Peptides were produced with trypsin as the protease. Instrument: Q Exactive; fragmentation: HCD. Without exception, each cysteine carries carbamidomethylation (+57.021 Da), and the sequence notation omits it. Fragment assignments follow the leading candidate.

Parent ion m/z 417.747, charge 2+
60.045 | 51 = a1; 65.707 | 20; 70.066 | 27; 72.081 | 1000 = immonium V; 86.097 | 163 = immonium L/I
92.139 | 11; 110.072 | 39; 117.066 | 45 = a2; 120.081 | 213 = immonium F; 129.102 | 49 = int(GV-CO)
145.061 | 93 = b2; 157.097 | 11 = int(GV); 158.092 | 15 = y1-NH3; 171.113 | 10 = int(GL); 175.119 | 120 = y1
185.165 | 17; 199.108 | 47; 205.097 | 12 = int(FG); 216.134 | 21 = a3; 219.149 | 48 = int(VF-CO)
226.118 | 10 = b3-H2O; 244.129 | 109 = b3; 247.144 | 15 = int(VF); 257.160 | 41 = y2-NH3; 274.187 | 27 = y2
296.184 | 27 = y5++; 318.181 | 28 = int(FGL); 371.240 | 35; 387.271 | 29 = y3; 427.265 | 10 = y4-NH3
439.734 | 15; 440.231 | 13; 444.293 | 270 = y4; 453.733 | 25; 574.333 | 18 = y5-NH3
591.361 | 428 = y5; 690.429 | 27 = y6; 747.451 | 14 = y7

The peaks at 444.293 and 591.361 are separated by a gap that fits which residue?
The difference is 147.068, which corresponds to phenylalanine (F), residue mass 147.068.

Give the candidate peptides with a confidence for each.
SGVFGLVR, high

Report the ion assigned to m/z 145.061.
m/z 145.061 corresponds to b2, i.e. the first 2 residues (SG), charge 1+.

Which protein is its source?
Acetate kinase (ackA, B5Y7W0, Coprothermobacter proteolyticus), residues 272 to 279.